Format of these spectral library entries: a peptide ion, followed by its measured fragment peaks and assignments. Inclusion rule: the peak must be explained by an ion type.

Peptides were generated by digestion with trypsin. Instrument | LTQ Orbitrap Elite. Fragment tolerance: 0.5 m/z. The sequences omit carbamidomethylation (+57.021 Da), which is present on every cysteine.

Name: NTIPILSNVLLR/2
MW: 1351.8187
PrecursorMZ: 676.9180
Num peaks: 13
216.01 4 b2
301.28 2 a3
311.06 13 b3-H2O
329.14 25 b3
569.37 11 y10(2+)
614.36 7 y5
634.43 4 b6-H2O
652.53 2 b6
668.17 14 precursor-H2O(2+)
701.41 6 y6
1024.61 100 y9
1025.75 40 y9 isotope
1137.84 3 y10
ID confidence: confident

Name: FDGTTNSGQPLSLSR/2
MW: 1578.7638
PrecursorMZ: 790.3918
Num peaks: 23
262.21 7 y2
375.25 6 y3
421.20 8 b4
462.28 41 y4
463.43 8 y4 isotope
580.53 6 y11(2+)
672.43 100 y6
673.42 35 y6 isotope
705.36 6 b7-H2O
781.46 23 precursor-H2O(2+)
800.53 13 y7
857.55 23 y8
858.55 6 y8 isotope
890.38 12 b9-H2O
908.45 22 b9
909.60 5 b9 isotope
944.56 24 y9
1058.62 18 y10
1100.68 6 b11-H2O
1118.61 9 b11
1159.63 13 y11
1160.75 8 y11 isotope
1243.73 5 y12-NH3
ID confidence: confident

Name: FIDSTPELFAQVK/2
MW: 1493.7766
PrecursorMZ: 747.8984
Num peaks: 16
261.24 6 b2
376.20 6 b3
445.36 8 y4 or b4-H2O
536.37 8 a5
546.42 18 b5-H2O
564.42 4 b5
592.50 6 y5
705.54 6 y6
834.65 4 y7
885.48 4 b8-H2O
931.59 100 y8
932.55 30 y8 isotope
1032.78 8 y9
1119.79 8 y10
1234.76 17 y11
1235.93 11 y11 isotope
ID confidence: confident

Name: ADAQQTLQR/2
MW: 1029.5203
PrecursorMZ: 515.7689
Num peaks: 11
175.11 10 y1
258.26 7 b3
303.25 13 y2
368.16 7 b4-H2O
386.18 9 b4
416.23 14 y3
422.69 40 y7(2+)
480.54 16 y8(2+)
497.18 20 b5-NH3
507.07 100 precursor-H2O(2+)
645.40 40 y5
ID confidence: confident